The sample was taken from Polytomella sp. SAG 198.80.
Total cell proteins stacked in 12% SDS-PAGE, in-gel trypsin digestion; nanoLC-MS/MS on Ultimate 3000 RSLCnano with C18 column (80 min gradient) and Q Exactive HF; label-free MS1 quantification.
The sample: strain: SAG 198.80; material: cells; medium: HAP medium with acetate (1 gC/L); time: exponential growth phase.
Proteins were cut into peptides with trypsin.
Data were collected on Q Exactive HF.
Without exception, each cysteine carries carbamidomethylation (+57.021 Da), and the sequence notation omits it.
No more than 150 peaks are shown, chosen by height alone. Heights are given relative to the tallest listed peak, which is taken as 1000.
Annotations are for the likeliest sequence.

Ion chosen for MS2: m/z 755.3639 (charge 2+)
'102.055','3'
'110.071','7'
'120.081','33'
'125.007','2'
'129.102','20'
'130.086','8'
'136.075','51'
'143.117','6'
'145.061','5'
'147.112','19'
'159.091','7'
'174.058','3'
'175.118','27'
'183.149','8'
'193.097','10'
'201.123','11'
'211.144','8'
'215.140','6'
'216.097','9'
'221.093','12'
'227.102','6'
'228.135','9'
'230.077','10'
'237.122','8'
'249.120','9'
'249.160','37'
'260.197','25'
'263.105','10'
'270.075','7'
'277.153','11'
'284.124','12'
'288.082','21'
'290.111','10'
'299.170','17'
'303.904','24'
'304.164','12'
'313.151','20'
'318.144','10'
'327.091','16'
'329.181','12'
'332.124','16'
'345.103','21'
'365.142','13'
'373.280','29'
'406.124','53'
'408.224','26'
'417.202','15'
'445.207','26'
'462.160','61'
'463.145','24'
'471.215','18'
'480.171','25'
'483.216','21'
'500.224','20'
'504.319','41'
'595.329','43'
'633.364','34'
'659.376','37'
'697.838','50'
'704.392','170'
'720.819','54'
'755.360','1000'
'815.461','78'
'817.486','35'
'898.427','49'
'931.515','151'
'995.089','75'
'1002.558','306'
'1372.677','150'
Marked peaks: 102.055 (Imm-E); 129.102 (y1-H2O); 130.086 (y1-NH3); 136.075 (Imm-Y); 145.061 (a2); 147.112 (y1); 193.097 (int GY-CO); 221.093 (int GY); 228.135 (int NL); 230.077 (int GDG); 260.197 (y2); 270.075 (b3-H2O); 288.082 (b3); 299.170 (int ANL); 327.091 (b4-H2O); 332.124 (int AEM); 345.103 (b4); 373.280 (y3); 445.207 (int LAEM); 504.319 (y4); 633.364 (y5); 704.392 (y6); 755.360 (precursor 2+); 817.486 (y7); 931.515 (y8); 1002.558 (y9)
Likeliest peptide: DGDGYANLAEMLLK - 0.99
Modified residues: none | Theoretical neutral mass: 1508.7181 Da | Error: -3.2 ppm | Share of listed intensity explained: 65% | Bonds covered: 11 of 13 | Residues whose order the peaks leave open: D1-D3